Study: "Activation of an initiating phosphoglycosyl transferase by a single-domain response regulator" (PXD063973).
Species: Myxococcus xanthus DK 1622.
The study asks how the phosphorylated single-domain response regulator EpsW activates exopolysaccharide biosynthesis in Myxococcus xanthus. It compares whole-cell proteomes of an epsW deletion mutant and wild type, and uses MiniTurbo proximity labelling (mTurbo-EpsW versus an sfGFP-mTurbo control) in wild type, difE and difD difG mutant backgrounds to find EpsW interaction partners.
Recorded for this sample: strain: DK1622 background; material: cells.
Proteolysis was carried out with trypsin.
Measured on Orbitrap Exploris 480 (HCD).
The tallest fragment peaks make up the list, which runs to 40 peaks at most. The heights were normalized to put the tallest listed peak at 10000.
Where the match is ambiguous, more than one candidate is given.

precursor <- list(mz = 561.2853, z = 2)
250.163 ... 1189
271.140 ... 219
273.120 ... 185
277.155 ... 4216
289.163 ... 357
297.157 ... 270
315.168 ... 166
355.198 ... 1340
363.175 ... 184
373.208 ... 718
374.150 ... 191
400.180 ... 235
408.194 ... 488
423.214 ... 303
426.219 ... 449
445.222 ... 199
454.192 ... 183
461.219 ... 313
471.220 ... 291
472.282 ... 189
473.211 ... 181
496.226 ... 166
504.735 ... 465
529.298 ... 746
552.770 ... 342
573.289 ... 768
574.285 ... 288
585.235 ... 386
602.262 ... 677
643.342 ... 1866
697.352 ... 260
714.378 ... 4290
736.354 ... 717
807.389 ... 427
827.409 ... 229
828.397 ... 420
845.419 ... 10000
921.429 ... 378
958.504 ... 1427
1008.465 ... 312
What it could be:
* YLMANGVEPK (99%)
PTMs: none; Chemical formula: C50H80N12O15S; Theoretical neutral mass: 1120.5587 Da; Backbone bonds with an ion: 6 of 9; Protein: Aconitate hydratase (acnA, Q1DCK3); Protein's organism: Myxococcus xanthus; Residues the ladder does not order: G6-V7, E8-K10
Identified fragments:
250.163 ... 1189 ?
271.140 ... 219 internal NGV
273.120 ... 185 ?
277.155 ... 4216 b(2)
289.163 ... 357 ?
297.157 ... 270 ?
315.168 ... 166 ?
355.198 ... 1340 y(3)-18
363.175 ... 184 ?
373.208 ... 718 y(3)
374.150 ... 191 internal MANG
400.180 ... 235 internal NGVE
408.194 ... 488 b(3)
423.214 ... 303 y(8)^2
426.219 ... 449 ?
445.222 ... 199 ?
454.192 ... 183 ?
461.219 ... 313 b(4)-18
471.220 ... 291 ?
472.282 ... 189 ?
473.211 ... 181 ?
496.226 ... 166 ?
504.735 ... 465 ?
529.298 ... 746 y(5)
552.770 ... 342 precursor-17^2
573.289 ... 768 ?
574.285 ... 288 ?
585.235 ... 386 ?
602.262 ... 677 ?
643.342 ... 1866 y(6)
697.352 ... 260 y(7)-17
714.378 ... 4290 y(7)
736.354 ... 717 ?
807.389 ... 427 ?
827.409 ... 229 y(8)-18
828.397 ... 420 y(8)-17
845.419 ... 10000 y(8)
921.429 ... 378 ?
958.504 ... 1427 y(9)
1008.465 ... 312 ?